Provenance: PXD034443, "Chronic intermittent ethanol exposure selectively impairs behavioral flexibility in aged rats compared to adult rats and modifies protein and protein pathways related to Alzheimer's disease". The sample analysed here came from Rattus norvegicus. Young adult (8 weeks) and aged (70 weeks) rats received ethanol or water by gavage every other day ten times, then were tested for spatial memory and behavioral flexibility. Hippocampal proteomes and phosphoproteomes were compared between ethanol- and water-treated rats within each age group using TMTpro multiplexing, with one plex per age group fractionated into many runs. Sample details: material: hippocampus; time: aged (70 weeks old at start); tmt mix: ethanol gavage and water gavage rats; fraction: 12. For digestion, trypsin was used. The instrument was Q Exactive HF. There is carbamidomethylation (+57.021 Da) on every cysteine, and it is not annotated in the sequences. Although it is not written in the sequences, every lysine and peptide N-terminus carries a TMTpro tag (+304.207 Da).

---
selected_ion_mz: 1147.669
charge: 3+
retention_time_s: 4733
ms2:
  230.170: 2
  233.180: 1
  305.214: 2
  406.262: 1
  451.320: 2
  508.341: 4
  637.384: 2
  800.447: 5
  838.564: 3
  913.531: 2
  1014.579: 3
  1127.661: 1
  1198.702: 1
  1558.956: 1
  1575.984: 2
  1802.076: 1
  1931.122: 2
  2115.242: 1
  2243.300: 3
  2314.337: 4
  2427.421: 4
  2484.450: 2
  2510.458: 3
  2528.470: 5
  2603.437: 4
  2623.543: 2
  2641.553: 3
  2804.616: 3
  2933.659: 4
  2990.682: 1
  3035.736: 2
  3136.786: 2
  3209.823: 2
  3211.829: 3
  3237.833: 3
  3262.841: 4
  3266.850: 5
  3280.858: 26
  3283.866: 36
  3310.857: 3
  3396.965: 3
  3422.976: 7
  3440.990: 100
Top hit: TKPVTGNLRPEEALQALTIYEGK
Conf.: high
Mods: only the fixed ones; Monoisotopic mass: 3439.9860 Da; Matched intensity: 64%; Bond coverage: 14 of 22; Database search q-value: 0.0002; Precursor neutral mass: 3439.985 Da; Residues the ladder does not order: P3-R9, P10-E11, A13-L14
Marked peaks:
ion	m/z
tag ion	305.21
b1	406.26
y1	451.32
y2	508.34
y3	637.38
y4	800.45
b2	838.56
y5	913.53
y6	1014.58
y7	1127.66
y8	1198.70
b9-NH3	1558.96
b9	1575.98
b11	1802.08
b12	1931.12
b14	2115.24
b15	2243.30
b16	2314.34
b17	2427.42
b18-H2O	2510.46
b18	2528.47
y21	2603.44
b19-H2O	2623.54
b19	2641.55
b20	2804.62
b21	2933.66
b22	2990.68
y22	3035.74
precursor	3440.99